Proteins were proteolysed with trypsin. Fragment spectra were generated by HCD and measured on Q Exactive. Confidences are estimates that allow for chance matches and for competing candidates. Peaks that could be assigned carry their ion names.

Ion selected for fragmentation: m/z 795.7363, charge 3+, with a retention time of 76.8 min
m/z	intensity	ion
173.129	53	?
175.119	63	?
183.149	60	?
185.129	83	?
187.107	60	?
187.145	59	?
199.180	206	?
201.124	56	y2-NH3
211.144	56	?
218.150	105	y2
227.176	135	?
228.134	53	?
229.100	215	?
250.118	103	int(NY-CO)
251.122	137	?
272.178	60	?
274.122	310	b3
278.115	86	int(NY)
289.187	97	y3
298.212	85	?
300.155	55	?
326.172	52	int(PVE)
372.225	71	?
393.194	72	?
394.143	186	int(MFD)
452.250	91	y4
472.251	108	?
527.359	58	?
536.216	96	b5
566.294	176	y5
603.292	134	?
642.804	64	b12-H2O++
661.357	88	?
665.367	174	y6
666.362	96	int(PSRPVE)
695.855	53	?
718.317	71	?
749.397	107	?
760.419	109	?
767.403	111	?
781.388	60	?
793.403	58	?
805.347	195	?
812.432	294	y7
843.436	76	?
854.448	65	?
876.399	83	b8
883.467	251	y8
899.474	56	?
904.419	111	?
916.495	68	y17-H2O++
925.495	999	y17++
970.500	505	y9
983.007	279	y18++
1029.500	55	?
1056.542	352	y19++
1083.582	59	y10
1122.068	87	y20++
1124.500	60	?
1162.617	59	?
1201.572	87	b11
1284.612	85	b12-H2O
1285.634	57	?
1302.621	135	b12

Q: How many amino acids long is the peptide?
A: 22 residues.

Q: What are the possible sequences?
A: AAMFDPSRPVETISAFVNYAAK [0.99]